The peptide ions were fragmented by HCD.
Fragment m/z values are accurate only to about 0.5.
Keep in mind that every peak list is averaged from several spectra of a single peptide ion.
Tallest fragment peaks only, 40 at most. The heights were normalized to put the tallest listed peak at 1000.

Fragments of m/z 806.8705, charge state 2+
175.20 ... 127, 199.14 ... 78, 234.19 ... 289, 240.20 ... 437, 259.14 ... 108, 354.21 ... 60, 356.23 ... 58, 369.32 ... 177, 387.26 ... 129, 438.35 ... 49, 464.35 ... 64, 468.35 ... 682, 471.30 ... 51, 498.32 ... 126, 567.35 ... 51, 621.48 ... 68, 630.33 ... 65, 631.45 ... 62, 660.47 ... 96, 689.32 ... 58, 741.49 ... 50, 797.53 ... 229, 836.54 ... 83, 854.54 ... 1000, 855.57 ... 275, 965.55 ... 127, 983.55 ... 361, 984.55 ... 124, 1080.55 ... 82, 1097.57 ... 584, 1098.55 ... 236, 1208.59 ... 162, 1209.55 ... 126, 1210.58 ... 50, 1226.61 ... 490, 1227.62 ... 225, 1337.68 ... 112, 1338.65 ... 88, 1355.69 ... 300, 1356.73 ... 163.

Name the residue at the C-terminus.
Lysine, written K.

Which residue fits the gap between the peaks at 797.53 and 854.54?
A difference of 57.01 is observed; it matches glycine (G), residue mass 57.02.

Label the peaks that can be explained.
234.19 y2
240.20 b3-H2O
369.32 b4-H2O
387.26 b4
468.35 y4
498.32 b5-H2O
630.33 b6
741.49 b7-H2O
797.53 y7
836.54 y8-H2O
854.54 y8
855.57 y8 iso1
965.55 y9-H2O
983.55 y9
984.55 y9 iso1
1080.55 y10-NH3
1097.57 y10
1098.55 y10 iso1
1208.59 y11-H2O
1226.61 y11
1227.62 y11 iso1
1337.68 y12-H2O
1355.69 y12
1356.73 y12 iso1

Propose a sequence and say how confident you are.
GSIEENEGSLESFSK
Confidence in the match: 0.99

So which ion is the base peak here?
The signal at m/z 854.54 is annotated y8: the last 8 residues (GSLESFSK), charge 1+.

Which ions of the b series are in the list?
b4 and b6.

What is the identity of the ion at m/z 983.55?
m/z 983.55 is due to y9, that is, the last 9 residues (EGSLESFSK), charge 1+.